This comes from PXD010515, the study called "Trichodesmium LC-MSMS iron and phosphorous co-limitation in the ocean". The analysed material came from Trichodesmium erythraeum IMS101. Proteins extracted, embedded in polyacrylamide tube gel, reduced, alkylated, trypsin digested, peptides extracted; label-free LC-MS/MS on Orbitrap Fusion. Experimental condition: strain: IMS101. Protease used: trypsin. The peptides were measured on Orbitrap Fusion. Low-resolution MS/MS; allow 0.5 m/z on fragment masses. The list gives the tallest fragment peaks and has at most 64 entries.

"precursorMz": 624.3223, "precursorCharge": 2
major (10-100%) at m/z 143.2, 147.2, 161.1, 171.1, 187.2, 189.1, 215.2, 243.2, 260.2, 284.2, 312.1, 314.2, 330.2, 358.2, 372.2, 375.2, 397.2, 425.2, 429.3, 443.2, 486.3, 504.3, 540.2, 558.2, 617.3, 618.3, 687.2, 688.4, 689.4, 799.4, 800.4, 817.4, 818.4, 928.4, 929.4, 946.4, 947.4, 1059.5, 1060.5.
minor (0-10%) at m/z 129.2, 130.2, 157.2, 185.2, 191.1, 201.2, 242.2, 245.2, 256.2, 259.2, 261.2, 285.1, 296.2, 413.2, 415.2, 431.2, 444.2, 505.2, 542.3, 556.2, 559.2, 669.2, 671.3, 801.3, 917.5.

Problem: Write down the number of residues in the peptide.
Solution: 11 residues.

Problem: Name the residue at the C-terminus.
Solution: K (lysine).

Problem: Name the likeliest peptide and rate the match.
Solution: STLEEAIEDIK (0.99)

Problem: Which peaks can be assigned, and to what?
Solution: y(1)-H2O at 129.2 | y(1) at 147.2 | a(2) at 161.1 | b(2)-H2O at 171.1 | b(2) at 189.1 | y(2)-H2O at 242.2 | y(2)-NH3 at 243.2 | y(2) at 260.2 | b(3)-H2O at 284.2 | y(3)-NH3 at 358.2 | y(3) at 375.2 | b(4)-H2O at 413.2 | b(4) at 431.2 | y(4)-H2O at 486.3 | y(4) at 504.3 | y(4)+i at 505.2 | b(5)-H2O at 542.3 | y(5) at 617.3 | y(5)+i at 618.3 | y(6)-NH3 at 671.3 | y(6) at 688.4 | y(6)+i at 689.4 | y(7)-H2O at 799.4 | y(7) at 817.4 | y(7)+i at 818.4 | y(8)-H2O at 928.4 | y(8)-H2O+i at 929.4 | y(8) at 946.4 | y(8)+i at 947.4 | y(9) at 1059.5 | y(9)+i at 1060.5

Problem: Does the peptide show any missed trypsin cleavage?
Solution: It has none.

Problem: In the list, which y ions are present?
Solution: y1, y2, y3, y4, y5, y6, y7, y8 and y9.

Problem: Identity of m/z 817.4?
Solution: m/z 817.4 represents y(7), namely the last 7 residues (EAIEDIK), charge 1+.

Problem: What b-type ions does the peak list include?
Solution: b2 and b4.